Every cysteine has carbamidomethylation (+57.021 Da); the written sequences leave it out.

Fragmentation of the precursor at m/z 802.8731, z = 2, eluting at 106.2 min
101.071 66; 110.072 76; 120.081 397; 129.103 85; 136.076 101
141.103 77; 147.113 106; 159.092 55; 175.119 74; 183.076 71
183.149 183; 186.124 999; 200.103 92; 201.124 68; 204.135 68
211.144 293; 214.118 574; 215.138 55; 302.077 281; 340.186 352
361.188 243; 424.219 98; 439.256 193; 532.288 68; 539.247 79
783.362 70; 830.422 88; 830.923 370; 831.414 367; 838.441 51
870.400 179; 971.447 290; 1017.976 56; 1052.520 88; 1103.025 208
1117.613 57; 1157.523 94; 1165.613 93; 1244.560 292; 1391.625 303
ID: NVFSWTSMIDGYGK
Probability: 99%
Bonds covered: 10 of 13; Precursor neutral mass: 1603.732 Da; Stretches of unproven order: N1-V2, M8-I9, G11-Y12
Peak assignments:
  120.081 F immonium
  129.103 y(1)-H2O
  136.076 Y immonium
  147.113 y(1)
  159.092 W immonium
  186.124 a(2)
  204.135 y(2)
  214.118 b(2)
  361.188 b(3)
  424.219 y(4)
  539.247 y(5)
  783.362 y(7)
  870.400 y(8)
  971.447 y(9)
  1157.523 y(10)
  1244.560 y(11)
  1391.625 y(12)

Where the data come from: The sample under study is from Arabidopsis thaliana. Sample conditions: strain: Columbia-0; genotype: wild type. The proteins underwent trypsin digestion. Spectra from Q Exactive HF, fragmentation method HCD.